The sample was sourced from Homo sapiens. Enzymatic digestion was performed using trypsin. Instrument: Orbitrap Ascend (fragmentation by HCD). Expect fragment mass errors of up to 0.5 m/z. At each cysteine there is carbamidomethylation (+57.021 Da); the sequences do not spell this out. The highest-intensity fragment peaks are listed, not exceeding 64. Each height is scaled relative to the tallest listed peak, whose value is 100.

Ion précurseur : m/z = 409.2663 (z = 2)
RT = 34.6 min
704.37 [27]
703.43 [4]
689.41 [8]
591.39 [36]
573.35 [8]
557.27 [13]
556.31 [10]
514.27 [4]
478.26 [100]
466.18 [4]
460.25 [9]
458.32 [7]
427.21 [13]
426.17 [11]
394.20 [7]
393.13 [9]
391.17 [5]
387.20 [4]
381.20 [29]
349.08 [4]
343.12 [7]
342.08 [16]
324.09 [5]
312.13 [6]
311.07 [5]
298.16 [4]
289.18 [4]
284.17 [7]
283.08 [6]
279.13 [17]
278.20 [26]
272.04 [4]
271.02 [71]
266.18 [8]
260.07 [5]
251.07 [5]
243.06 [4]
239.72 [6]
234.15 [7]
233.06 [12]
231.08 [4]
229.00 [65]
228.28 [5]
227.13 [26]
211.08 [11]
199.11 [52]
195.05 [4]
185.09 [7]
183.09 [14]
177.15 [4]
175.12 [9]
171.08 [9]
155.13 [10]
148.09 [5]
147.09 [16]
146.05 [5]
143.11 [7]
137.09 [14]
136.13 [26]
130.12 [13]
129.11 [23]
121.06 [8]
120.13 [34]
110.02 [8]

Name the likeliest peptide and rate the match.
IILPPEK[Label:13C(6)15N(2)] - 99%

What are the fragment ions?
y1 (155.13), y2 (284.17), y3 (381.20), y4 (478.26), y5 (591.39), y6 (704.37), b2 (227.13), y2-18 (266.18), y4-18 (460.25), y5-18 (573.35), a2 (199.11)

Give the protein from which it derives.
Elongation factor Tu, mitochondrial (TUFM, P49411), residues 392 to 398.

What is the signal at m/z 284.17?
m/z 284.17 corresponds to y2, i.e. the last 2 residues (EK), charge 1+.